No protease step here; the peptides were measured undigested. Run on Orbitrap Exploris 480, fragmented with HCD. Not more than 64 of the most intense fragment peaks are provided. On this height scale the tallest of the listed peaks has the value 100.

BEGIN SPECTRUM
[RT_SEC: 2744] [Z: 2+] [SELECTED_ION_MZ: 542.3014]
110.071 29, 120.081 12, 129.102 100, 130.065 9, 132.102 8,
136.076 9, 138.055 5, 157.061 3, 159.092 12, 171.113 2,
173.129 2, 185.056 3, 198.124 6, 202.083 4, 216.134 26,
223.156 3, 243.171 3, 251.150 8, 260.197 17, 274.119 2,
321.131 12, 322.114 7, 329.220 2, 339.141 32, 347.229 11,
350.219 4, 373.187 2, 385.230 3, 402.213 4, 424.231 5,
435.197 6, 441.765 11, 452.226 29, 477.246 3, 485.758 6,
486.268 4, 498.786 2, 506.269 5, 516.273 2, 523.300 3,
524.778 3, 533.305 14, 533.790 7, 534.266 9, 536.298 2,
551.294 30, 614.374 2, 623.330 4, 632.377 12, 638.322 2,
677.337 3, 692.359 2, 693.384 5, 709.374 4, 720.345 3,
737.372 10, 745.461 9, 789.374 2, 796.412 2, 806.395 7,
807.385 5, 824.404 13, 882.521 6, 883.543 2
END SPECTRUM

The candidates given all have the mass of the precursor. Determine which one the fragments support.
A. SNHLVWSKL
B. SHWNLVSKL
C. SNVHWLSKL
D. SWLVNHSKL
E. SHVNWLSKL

The answer is SNHLVWSKL, option A.

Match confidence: 0.99
Interpreted peaks:
- 110.071: imm(H)
- 132.102: y1
- 159.092: imm(W)
- 185.056: b2-NH3
- 198.124: SK-H2O internal
- 202.083: b2
- 216.134: SK internal
- 223.156: HL-CO internal
- 243.171: y2-NH3
- 251.150: HL internal
- 260.197: y2
- 274.119: WS internal
- 321.131: b3-H2O
- 322.114: b3-NH3
- 329.220: y3-H2O
- 339.141: b3
- 347.229: y3
- 350.219: HLV internal
- 373.187: VWS internal
- 402.213: WSK internal
- 424.231: a4
- 435.197: b4-NH3
- 441.765: y7 2+
- 452.226: b4
- 486.268: LVWS internal
- 498.786: y8 2+
- 523.300: a5
- 533.305: y4
- 533.790: prec-NH3 2+
- 534.266: b5-NH3
- 536.298: HLVW internal
- 551.294: b5
- 632.377: y5
- 709.374: a6
- 720.345: b6-NH3
- 737.372: b6
- 745.461: y6
- 796.412: a7
- 806.395: b7-H2O
- 807.385: b7-NH3
- 824.404: b7
- 882.521: y7